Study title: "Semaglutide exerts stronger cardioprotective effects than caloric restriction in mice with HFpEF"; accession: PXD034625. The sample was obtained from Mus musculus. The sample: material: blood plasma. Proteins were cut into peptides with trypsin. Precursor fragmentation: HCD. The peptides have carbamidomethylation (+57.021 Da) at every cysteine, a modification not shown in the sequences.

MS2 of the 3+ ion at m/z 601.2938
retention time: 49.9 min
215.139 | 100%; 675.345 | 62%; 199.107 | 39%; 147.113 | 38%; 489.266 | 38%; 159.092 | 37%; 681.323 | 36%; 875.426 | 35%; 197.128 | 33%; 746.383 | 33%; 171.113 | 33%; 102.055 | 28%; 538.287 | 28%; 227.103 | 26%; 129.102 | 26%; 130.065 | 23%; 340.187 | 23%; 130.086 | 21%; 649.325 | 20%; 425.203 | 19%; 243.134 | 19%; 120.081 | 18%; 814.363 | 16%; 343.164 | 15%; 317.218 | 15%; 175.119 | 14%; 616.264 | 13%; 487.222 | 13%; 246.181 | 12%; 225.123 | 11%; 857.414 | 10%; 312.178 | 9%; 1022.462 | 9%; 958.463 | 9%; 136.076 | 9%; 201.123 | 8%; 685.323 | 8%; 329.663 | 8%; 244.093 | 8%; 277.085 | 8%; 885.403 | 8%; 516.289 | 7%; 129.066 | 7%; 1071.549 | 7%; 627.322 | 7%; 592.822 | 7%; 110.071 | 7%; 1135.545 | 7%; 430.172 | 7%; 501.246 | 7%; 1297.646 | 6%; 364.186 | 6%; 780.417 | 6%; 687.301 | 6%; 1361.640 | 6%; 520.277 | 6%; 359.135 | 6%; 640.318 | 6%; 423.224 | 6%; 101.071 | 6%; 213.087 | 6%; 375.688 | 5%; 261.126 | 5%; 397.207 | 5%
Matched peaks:
m/z 102.055: a1
m/z 129.102: y1-18
m/z 130.086: y1-17
m/z 147.113: y1
m/z 159.092: immonium W
m/z 171.113: AV internal
m/z 199.107: PT internal
m/z 215.139: a2
m/z 225.123: b2-18
m/z 227.103: PE internal
m/z 243.134: b2
m/z 244.093: GDA internal
m/z 246.181: y2
m/z 261.126: LM(+15.99) internal
m/z 277.085: M(+15.99)E internal
m/z 317.218: y3
m/z 329.663: y6-17(2+)
m/z 340.187: b3
m/z 343.164: GDAV internal
m/z 359.135: WGD internal
m/z 423.224: b4-18
m/z 425.203: PTPE internal
m/z 430.172: AWGD internal
m/z 487.222: PELM(+15.99) internal
m/z 489.266: y5
m/z 520.277: b5-18
m/z 538.287: b5
m/z 616.264: PELM(+15.99)E internal
m/z 649.325: b6-18
m/z 675.345: y6
m/z 681.323: y12(2+)
m/z 685.323: PTPELM(+15.99) internal
m/z 687.301: PELM(+15.99)EA internal
m/z 746.383: y7
m/z 780.417: b7
m/z 857.414: y8-18
m/z 875.426: y8
m/z 958.463: y9-64
m/z 1022.462: y9
m/z 1071.549: y10-64
m/z 1135.545: y10
m/z 1297.646: y12-64
m/z 1361.640: y12
Potential peptides:
#1 ELPTPELM(+15.99)EAWGDAVK, 99%
Elemental formula: C80H124N18O27S
Calculated monoisotopic mass: 1800.8604 Da
Mass error: -0.5 ppm
Intensity explained: 80%
Backbone bonds with an ion: 13 of 15
Protein: Complement component C8 beta chain (C8b, Q8BH35)
Order taken from the database: E1-L2, G12-D13